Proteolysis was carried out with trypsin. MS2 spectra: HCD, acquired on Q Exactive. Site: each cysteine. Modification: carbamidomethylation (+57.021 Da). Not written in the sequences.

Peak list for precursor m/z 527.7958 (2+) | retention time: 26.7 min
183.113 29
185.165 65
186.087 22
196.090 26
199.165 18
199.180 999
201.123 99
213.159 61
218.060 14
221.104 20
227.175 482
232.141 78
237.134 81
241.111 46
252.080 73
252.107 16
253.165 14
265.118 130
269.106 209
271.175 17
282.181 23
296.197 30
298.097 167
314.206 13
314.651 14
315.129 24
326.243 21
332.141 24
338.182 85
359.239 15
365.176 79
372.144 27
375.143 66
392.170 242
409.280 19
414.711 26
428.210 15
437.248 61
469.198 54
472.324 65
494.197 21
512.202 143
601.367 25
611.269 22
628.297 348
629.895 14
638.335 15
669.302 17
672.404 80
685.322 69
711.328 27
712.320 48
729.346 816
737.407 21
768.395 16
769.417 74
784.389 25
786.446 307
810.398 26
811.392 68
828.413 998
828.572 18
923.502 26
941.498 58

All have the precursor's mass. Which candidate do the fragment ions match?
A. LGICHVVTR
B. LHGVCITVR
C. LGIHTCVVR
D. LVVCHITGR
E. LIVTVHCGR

LIVTVHCGR, choice E.

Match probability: 0.99
What each peak is:
y2 232.141
y3 392.170
y4^2 265.118
y5 628.297
y5^2 314.651
y6 729.346
y6^2 365.176
y7 828.413
y7^2 414.711
y8 941.498
b2 227.175
b3 326.243
y3-NH3 375.143
y4-NH3 512.202
y5-NH3 611.269
y6-H2O 711.328
y6-NH3 712.320
y7-H2O 810.398
y7-NH3 811.392
b4-H2O 409.280
a2 199.180
int VT-H2O 183.113
int IV-CO 185.165
int VT 201.123
int IV 213.159
int CG 218.060
int VH 237.134
int IVT-H2O 296.197
int HC 298.097
int IVT 314.206
int TVH 338.182
int VTVH 437.248